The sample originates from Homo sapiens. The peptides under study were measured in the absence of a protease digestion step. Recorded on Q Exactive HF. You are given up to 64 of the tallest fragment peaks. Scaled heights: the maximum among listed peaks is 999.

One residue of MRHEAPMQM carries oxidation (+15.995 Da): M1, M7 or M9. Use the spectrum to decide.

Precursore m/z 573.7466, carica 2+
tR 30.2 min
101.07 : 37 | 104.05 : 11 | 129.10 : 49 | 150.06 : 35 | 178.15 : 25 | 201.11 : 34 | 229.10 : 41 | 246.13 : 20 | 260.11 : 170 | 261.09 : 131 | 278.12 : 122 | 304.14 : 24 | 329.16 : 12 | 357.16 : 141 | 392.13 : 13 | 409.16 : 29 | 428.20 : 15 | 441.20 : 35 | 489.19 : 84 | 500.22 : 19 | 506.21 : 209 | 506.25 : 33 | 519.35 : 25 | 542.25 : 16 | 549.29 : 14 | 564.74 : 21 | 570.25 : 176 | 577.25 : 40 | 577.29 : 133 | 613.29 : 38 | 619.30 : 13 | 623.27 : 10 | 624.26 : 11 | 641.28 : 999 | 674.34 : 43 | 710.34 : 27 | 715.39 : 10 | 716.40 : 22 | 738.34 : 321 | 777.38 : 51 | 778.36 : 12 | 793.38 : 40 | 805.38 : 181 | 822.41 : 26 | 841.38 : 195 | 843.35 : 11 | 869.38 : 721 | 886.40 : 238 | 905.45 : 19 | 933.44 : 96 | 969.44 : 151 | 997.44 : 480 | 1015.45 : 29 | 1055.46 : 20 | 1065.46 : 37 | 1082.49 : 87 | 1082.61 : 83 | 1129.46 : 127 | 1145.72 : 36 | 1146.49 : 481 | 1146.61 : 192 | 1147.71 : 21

The modification sits at M1, so the peptide is M[Oxidation]RHEAPMQM. The fragment evidence, y(4) at 506.21, b(5) at 641.28 and b(6) at 738.34, agrees with M1 but not with M7. There is a fit between b(5) at 641.28, b(6) at 738.34 and b(7) at 869.38 and M1, and none between b(5) at 641.28, b(6) at 738.34 and b(7) at 869.38 and M9.

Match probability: 99%
Annotated peaks: 101.07 Q immonium, 104.05 M immonium, 150.06 y(1), 201.11 internal PM-CO, 229.10 internal PM, 260.11 y(2)-H2O, 261.09 y(2)-NH3, 278.12 y(2), 304.14 b(2), 357.16 internal PMQ, 392.13 y(3)-NH3, 409.16 y(3), 428.20 internal APMQ, 441.20 b(3), 489.19 y(4)-NH3, 506.21 y(4), 506.25 b(4)-CH4SO, 542.25 a(4), 564.74 precursor-H2O++, 570.25 b(4), 577.25 y(5), 577.29 b(5)-CH4SO, 613.29 a(5), 623.27 b(5)-H2O, 624.26 b(5)-NH3, 641.28 b(5), 674.34 b(6)-CH4SO, 710.34 a(6), 738.34 b(6), 805.38 b(7)-CH4SO, 841.38 a(7), 843.35 y(7), 869.38 b(7), 933.44 b(8)-CH4SO, 969.44 a(8), 997.44 b(8), 1146.49 precursor